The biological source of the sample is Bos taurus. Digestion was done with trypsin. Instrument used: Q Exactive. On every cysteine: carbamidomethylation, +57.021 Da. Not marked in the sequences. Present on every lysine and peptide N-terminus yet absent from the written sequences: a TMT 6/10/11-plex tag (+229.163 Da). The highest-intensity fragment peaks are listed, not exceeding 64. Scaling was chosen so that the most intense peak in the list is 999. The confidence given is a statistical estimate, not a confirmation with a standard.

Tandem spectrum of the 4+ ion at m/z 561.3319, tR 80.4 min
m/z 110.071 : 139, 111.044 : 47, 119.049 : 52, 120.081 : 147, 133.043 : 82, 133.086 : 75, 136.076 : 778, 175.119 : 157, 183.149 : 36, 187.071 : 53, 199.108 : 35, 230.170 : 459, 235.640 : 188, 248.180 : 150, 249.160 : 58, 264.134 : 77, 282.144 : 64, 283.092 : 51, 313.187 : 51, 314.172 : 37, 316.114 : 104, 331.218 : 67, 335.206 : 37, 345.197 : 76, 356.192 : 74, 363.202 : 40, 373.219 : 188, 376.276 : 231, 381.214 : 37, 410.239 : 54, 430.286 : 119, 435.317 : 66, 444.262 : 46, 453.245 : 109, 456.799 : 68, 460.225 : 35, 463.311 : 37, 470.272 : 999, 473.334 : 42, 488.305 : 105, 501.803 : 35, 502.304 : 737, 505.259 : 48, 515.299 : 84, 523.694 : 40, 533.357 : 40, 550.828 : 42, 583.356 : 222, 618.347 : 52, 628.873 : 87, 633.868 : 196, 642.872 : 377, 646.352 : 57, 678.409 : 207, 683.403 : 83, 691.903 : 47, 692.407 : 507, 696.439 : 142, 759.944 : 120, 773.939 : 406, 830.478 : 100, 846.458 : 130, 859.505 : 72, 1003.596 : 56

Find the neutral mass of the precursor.
Mass (neutral) 2241.298 Da, computed as (m/z − 1.00728) × 4.

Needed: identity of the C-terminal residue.
Arginine [R].

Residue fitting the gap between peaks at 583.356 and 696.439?
The gap comes to 113.083. The residue that fits is leucine or isoleucine (L/I), residue mass 113.084.

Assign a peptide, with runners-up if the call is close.
DVAMKPPSVYLLPPTR (confidence 0.99)

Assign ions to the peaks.
470.272: y4; 136.076: imm. Y; 502.304: b5++; 692.407: b9++; 230.170: cleaved tag; 773.939: b10++; 642.872: b8++; 583.356: y5; 633.868: b8-H2O++; 235.640: y4++; 373.219: y3; 175.119: y1; 696.439: y6; 453.245: y4-NH3; 830.478: b11++; 515.299: b3; 683.403: b9-H2O++; 264.134: int PPS-H2O; 345.197: b1; 356.192: y3-NH3; 859.505: y7; 282.144: int PPS; 1003.596: b5; 444.262: b2; 550.828: b6++; 381.214: int PPSV; 199.108: int PT

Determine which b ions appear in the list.
b1, b2, b3, b5, b6, b8, b9, b10 and b11.

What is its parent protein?
Ig-like domain-containing protein (G5E5T5), residues 378 to 393; the same sequence is also encoded elsewhere (other genes: 3).

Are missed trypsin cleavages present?
None were missed.

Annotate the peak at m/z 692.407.
The signal at m/z 692.407 corresponds to b9++, namely the first 9 residues (DVAMKPPSV), charge 2+.